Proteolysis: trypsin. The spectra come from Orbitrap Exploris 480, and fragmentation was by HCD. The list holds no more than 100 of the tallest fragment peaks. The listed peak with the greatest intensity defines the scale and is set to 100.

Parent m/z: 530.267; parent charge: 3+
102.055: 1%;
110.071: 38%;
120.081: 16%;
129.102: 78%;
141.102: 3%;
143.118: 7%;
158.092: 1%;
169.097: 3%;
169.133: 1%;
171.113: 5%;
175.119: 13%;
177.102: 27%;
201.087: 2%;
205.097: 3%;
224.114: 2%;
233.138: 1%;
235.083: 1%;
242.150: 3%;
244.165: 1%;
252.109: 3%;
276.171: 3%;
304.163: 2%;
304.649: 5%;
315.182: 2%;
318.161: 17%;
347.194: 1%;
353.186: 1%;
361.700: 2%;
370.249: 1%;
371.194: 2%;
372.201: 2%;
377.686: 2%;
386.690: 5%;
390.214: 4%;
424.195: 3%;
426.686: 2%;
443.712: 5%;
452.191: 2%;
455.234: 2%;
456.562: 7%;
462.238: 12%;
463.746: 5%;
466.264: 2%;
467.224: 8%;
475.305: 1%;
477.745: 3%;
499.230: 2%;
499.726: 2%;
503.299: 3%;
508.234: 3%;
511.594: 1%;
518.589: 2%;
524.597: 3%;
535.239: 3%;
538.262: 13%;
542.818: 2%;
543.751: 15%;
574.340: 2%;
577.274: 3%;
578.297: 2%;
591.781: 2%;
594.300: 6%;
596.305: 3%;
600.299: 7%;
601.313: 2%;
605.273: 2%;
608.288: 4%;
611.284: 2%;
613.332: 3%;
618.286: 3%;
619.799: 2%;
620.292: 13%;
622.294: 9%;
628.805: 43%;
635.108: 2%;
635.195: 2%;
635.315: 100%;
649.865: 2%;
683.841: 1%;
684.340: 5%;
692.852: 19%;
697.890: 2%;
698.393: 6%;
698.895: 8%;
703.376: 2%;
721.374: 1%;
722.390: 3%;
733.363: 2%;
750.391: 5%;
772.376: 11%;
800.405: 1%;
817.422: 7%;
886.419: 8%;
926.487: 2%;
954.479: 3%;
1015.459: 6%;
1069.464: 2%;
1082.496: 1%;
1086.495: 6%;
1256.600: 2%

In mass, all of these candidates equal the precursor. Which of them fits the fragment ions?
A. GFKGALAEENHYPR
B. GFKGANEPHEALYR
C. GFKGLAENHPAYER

C (GFKGLAENHPAYER). How many b and y ions does each candidate match? 10 for A, 7 for B and 26 for C.

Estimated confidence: confident
Fragment annotation:
ion	m/z
imm(E)	102.055
imm(H)	110.071
imm(F)	120.081
internal PA-CO	141.102
internal GL-CO	143.118
y1-NH3	158.092
internal PA	169.097
internal GL	171.113
y1	175.119
a2	177.102
internal AE	201.087
b2	205.097
internal NH-CO	224.114
internal GLA	242.150
internal NH	252.109
internal FK	276.171
y2	304.163
b3-H2O	315.182
y5++	318.161
internal GLAE	371.194
b4-H2O	372.201
y6-H2O++	377.686
y6++	386.690
b4	390.214
y7++	443.712
internal AENH	452.191
y12+++	462.238
y3	467.224
a5	475.305
b9++	477.745
y8-H2O++	499.230
b5	503.299
y8++	508.234
precursor-NH3+++	524.597
y9-NH3++	535.239
y4	538.262
y9++	543.751
b6	574.340
y10-NH3++	591.781
y10++	600.299
y5-NH3	618.286
y11-H2O++	619.799
y11-NH3++	620.292
y11++	628.805
y5	635.315
y12-H2O++	683.841
y12-NH3++	684.340
y12++	692.852
b7	703.376
y6	772.376
b8	817.422
y7	886.419
a9	926.487
b9	954.479
y8	1015.459
y9-NH3	1069.464
y9	1086.495
y11	1256.600